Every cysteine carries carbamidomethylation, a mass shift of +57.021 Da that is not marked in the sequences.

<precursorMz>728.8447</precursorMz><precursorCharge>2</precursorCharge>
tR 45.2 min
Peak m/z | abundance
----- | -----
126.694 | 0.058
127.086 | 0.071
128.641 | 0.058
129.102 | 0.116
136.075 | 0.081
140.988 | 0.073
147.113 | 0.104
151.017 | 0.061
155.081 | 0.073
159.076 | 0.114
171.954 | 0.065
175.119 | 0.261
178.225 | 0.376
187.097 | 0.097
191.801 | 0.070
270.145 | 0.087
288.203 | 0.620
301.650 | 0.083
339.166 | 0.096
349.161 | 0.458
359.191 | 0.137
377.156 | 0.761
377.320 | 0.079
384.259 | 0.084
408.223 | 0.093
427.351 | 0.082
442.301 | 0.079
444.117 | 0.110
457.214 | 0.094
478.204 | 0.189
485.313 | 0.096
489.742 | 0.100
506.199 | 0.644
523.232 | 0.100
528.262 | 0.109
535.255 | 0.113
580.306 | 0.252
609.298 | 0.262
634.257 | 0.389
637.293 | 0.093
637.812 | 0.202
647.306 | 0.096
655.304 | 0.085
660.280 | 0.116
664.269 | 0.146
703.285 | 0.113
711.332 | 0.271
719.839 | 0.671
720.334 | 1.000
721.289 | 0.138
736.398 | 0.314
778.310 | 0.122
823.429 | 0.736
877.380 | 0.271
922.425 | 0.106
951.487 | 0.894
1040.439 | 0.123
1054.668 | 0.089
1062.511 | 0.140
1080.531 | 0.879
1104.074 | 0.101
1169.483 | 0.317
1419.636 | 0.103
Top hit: (-17.03)-QAGHEQSGVYELR
Confidence in the match: 0.99
Modifications: cyclisation to pyroglutamate on the N-terminus
Molecular formula: C62H93N19O22
Intensity explained: 70%
Cleavages seen: 11 of 12
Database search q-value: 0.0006
Precursor neutral mass: 1455.675 Da
Order not shown by the fragments: Q1-A2
Peak annotations: y1 at 175.119, y2 at 288.203, y4 at 580.306, y6 at 736.398, y7 at 823.429, y8 at 951.487, y9 at 1080.531, y10 2+ at 609.298, y11 2+ at 637.812, b4 at 377.156, b5 at 506.199, b6 at 634.257, b7 at 721.289, b8 at 778.310, b9 at 877.380, b10 at 1040.439, b11 at 1169.483, y9-H2O at 1062.511, a2 at 155.081, a4 at 349.161, a5 at 478.204, precursor-H2O 2+ at 719.839, precursor-NH3 2+ at 720.334, imm. Y at 136.075

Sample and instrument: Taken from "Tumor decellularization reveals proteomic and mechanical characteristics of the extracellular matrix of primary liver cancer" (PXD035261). Sample species: Homo sapiens. The sample was digested using trypsin. Instrument = Orbitrap Fusion Lumos; fragmentation = HCD.